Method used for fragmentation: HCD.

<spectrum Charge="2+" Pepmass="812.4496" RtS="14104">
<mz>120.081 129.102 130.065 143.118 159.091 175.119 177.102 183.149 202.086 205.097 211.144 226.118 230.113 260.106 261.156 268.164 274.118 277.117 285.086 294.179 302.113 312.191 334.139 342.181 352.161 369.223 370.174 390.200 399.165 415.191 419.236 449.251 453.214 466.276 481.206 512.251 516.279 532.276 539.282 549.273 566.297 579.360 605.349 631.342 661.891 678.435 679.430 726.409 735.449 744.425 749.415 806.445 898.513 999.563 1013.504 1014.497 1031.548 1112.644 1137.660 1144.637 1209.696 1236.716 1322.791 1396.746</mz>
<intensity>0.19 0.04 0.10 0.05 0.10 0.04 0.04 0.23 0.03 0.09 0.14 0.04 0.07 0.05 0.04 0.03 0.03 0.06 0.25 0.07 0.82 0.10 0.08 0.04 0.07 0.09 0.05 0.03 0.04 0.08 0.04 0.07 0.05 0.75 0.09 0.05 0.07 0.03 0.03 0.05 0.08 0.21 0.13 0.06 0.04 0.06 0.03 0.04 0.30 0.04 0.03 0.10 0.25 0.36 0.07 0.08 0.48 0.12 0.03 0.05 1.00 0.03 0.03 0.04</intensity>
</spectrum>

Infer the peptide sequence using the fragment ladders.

The precursor at m/z 812.4496, charge 2+, has a neutral mass of 1622.885 Da.

For the y series, read from the C-terminus and start from water plus a proton (19.018):
y1 175.119: +156.101 = R
y3 369.223: +194.104 = tentatively P + P
y4 466.276: +97.053 = P
y5 579.360: +113.084 = L/I
y6 678.435: +99.075 = V
y7 735.449: +57.014 = G
y8 898.513: +163.064 = Y
y9 999.563: +101.050 = T
y10 1112.644: +113.081 = L/I
y11 1209.696: +97.052 = P
y12 1322.791: +113.095 = L/I
From the last y ion to the whole peptide (MH+): 301.10 = a gap that could be D + W

Starting from a proton (1.007), the b series reads from the N-terminus:
b2 302.113: +301.106 = a gap that could be D + W
b4 512.251: +210.138 = a gap that could be L/I + P

These singly charged ions give only part of the sequence: [gap 301.106]LPLTYGVLP[gap 194.104]R. L stands for leucine or isoleucine, which have the same mass.

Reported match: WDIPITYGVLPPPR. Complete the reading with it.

WD accounts for the 301.106 gap (calc. 301.106).
PP accounts for the 194.104 gap (calc. 194.106).
The peptide's calculated mass is 1622.882 Da.

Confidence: 99%
Annotated peaks:
W immonium 159.091
y1 175.119
int IP-CO 183.149
int IP 211.144
a2 274.118
int PIT-H2O 294.179
b2 302.113
int PIT 312.191
y3 369.223
y4-NH3 449.251
y4 466.276
b4 512.251
int PITYG 532.276
y5 579.360
y11 2+ 605.349
int PITYGV 631.342
y12 2+ 661.891
y6 678.435
y7 735.449
y8 898.513
y9 999.563
y10 1112.644
y11 1209.696
y12 1322.791